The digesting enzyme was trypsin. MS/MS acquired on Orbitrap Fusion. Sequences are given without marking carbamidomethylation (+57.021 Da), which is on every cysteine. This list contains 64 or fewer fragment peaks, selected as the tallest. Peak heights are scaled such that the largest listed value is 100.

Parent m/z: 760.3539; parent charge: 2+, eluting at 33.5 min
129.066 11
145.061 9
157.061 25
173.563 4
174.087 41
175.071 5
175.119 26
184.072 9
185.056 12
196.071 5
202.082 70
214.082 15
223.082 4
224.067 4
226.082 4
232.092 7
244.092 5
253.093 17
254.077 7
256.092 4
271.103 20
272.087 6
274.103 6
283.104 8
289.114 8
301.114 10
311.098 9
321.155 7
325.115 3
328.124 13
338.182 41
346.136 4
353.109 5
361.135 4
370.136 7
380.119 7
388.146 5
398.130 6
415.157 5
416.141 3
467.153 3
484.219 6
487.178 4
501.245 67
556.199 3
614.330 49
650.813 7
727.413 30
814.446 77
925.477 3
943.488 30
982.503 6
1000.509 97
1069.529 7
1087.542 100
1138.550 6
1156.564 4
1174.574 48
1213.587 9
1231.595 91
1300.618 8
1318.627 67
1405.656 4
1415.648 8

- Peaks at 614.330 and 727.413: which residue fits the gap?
  Difference 113.083, in line with leucine or isoleucine (L/I) (residue mass 113.084).

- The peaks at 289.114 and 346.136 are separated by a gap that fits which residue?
  Gap of 57.022 observed, consistent with residue mass 57.021 for glycine (G).

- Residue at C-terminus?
  Arginine (R).

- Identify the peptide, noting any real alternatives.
  NSSGSSGESLLYYR (confident)

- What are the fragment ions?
  175.119 y1, 338.182 y2, 501.245 y3, 614.330 y4, 727.413 y5, 814.446 y6, 943.488 y7, 1000.509 y8, 1087.542 y9, 1174.574 y10, 1231.595 y11, 1318.627 y12, 1405.656 y13, 202.082 b2, 289.114 b3, 346.136 b4, 321.155 y2-NH3, 484.219 y3-NH3, 925.477 y7-H2O, 982.503 y8-H2O, 1069.529 y9-H2O, 1156.564 y10-H2O, 1213.587 y11-H2O, 1300.618 y12-H2O, 650.813 y12-H2O++, 184.072 b2-H2O, 185.056 b2-NH3, 271.103 b3-H2O, 272.087 b3-NH3, 328.124 b4-H2O, 415.157 b5-H2O, 416.141 b5-NH3, 174.087 a2, 145.061 internal SG, 157.061 internal SS-H2O, 175.071 internal SS, 214.082 internal SSG-H2O, 232.092 internal SSG, 256.092 internal SGE-H2O, 274.103 internal SGE, 361.135 internal SSGE

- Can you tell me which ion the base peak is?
  The peak at m/z 1087.542 comes from y9, that is, the last 9 residues (SGESLLYYR), charge 1+.